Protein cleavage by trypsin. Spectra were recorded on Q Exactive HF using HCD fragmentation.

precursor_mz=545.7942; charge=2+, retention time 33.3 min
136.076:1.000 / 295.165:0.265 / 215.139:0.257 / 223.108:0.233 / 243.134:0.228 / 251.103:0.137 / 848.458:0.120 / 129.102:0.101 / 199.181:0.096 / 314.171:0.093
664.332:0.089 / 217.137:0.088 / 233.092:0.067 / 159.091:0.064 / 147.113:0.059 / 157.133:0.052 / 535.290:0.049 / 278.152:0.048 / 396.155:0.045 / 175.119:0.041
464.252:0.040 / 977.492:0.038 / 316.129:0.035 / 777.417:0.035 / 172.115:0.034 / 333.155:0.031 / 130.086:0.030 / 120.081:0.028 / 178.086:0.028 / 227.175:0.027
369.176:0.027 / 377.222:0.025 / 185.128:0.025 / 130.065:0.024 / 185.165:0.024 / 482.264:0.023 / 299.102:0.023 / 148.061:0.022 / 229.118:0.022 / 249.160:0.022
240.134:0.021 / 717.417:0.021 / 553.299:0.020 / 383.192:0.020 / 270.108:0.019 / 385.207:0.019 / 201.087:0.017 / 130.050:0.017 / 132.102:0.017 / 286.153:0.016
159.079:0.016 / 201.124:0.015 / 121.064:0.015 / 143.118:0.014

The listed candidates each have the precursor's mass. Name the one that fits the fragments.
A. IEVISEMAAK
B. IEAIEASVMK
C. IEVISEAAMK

B

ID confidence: 99%
Fragment annotation: 129.102 (y1-H2O) | 130.086 (y1-NH3) | 147.113 (y1) | 215.139 (a2) | 243.134 (b2) | 278.152 (y2) | 314.171 (b3) | 377.222 (y3) | 385.207 (int(AIEA)) | 464.252 (y4) | 535.290 (y5) | 664.332 (y6) | 777.417 (y7) | 848.458 (y8) | 977.492 (y9)